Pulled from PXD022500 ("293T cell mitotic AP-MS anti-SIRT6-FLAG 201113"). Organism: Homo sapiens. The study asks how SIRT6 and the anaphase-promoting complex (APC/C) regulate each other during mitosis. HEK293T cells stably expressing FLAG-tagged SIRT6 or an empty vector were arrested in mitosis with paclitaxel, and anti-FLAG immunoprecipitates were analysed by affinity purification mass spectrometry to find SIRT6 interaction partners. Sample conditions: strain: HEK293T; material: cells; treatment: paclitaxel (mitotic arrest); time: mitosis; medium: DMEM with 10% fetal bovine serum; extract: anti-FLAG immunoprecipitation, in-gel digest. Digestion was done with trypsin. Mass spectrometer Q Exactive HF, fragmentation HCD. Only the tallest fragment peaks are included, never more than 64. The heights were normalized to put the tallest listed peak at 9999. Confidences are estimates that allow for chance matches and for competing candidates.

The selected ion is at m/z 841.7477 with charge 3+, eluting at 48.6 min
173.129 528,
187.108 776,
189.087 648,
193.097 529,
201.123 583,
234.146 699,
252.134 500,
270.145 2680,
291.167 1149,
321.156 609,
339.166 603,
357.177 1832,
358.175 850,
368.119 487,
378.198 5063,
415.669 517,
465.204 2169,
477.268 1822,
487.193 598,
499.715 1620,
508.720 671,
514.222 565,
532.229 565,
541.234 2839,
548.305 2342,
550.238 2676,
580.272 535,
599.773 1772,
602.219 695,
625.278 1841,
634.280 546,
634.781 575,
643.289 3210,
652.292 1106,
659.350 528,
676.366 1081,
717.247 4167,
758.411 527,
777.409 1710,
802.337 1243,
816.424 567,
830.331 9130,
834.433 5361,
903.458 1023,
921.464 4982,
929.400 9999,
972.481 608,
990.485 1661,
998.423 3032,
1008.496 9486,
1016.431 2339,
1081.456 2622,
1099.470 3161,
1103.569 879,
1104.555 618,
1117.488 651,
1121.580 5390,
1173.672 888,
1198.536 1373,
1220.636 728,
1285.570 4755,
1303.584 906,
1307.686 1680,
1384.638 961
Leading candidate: YEH[+57.0215]DDIVSTVSVLSSGTQAVSGSK
Probability correct: 35%
Other candidates: [+57.0215]-YEHDDIVSTVSVLSSGTQAVSGSK (prob. 25%); YE[+57.0215]HDDIVSTVSVLSSGTQAVSGSK (prob. 10%)
Neutral mass: 2522.221 Da
Fragment annotation under the best match: 173.129 (int. TV-CO); 187.108 (int. VS); 189.087 (int. ST); 201.123 (int. TV); 234.146 (y2); 291.167 (y3); 358.175 (int. GTQA); 378.198 (y4); 415.669 (b6²⁺); 465.204 (b7²⁺); 477.268 (y5); 487.193 (b3); 499.715 (b8-H2O²⁺); 508.720 (b8²⁺); 548.305 (y6); 550.238 (b9-H2O²⁺); 599.773 (b10-H2O²⁺); 602.219 (b4); 643.289 (b11-H2O²⁺); 652.292 (b11²⁺); 676.366 (y7); 717.247 (b5); 777.409 (y8); 802.337 (a6); 816.424 (y9-H2O); 830.331 (b6); 834.433 (y9); 903.458 (y10-H2O); 921.464 (y10); 929.400 (b7); 990.485 (y11-H2O); 998.423 (b8-H2O); 1008.496 (y11); 1016.431 (b8); 1099.470 (b9-H2O); 1103.569 (y12-H2O); 1104.555 (y12-NH3); 1117.488 (b9); 1121.580 (y12); 1198.536 (b10-H2O); 1285.570 (b11-H2O); 1303.584 (b11); 1307.686 (y14); 1384.638 (b12-H2O)